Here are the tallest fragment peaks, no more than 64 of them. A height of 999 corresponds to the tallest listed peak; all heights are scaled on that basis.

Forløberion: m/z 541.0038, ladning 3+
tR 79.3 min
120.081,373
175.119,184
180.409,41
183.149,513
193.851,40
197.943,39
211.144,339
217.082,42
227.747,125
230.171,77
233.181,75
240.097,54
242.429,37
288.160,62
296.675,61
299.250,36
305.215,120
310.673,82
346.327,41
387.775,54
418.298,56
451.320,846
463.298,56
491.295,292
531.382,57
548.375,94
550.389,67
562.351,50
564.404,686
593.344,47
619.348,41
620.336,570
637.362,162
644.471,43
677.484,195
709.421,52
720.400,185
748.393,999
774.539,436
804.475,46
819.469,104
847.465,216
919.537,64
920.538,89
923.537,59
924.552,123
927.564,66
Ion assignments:
* 451.320 = y1
* 564.404 = y2
* 677.484 = y3
* 774.539 = y4
* 387.775 = y4++
* 491.295 = b1
* 620.336 = b2
* 748.393 = b3
* 847.465 = b4
* 463.298 = a1
* 720.400 = a3
* 819.469 = a4
* 183.149 = int. PL-CO
* 211.144 = int. PL
* 305.215 = cleaved tag
Shortlist: {"(+304.21)-WEQVPLIK(+304.21)": 0.99}
PTMs: a TMTpro tag on the N-terminus and a TMTpro tag on K8
Chemical formula: C65[13C]14H127N13[15N]4O18
Calculated mass: 1619.9896 Da
Precursor error: -0.0 ppm
Matched intensity: 69%
From protein: Thymidylate kinase (DTYMK, P23919)
Residues: 77-84
Protein's organism: Homo sapiens
Measured neutral mass: 1619.990 Da
Order not shown by the fragments: none

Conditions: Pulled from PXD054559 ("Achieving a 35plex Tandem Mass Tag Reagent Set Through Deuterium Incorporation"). The biological source of the sample is Homo sapiens. Sample conditions: material: cells. Digestion protease: trypsin. Fragmentation was done with HCD.